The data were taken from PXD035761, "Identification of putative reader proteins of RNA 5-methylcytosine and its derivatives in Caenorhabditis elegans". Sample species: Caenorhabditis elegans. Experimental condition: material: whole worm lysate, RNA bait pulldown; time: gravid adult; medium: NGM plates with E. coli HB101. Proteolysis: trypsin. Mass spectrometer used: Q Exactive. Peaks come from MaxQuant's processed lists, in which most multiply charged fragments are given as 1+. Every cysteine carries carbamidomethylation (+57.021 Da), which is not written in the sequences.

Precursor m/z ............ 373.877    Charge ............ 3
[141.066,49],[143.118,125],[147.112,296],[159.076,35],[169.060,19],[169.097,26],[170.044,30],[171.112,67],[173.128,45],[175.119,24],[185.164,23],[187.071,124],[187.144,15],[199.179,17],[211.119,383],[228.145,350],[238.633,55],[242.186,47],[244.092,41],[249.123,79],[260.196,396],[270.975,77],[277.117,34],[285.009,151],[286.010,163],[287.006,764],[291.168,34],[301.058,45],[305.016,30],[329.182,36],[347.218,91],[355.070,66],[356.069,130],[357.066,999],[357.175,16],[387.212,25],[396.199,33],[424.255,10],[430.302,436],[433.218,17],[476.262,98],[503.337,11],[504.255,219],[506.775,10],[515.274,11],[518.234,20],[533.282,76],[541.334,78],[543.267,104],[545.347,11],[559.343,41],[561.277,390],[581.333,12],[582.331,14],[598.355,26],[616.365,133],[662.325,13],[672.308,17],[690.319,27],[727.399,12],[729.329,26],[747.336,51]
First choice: ARFEGEGLLK, firm
Modified residues: none; Matched intensity: 57%; Bonds covered: 7 of 9
Peaks accounted for:
- 143.12: internal GL-CO
- 147.11: y1
- 159.08: internal EG-CO
- 169.06: internal EG-H2O
- 171.11: internal GL
- 187.07: internal EG
- 187.14: y3++
- 211.12: b2-NH3
- 228.15: b2
- 242.19: y2-H2O
- 244.09: internal GEG
- 249.12: internal FE-CO
- 260.20: y2
- 277.12: internal FE
- 347.22: a3
- 357.18: internal GEGL
- 430.30: y4
- 433.22: internal RFE
- 476.26: a4
- 504.26: b4
- 533.28: a5
- 541.33: y5-H2O
- 543.27: b5-H2O
- 559.34: y5
- 561.28: b5
- 598.36: y6-H2O
- 616.37: y6
- 662.33: a6
- 672.31: b6-H2O
- 690.32: b6
- 727.40: y7-H2O
- 729.33: b7-H2O
- 747.34: b7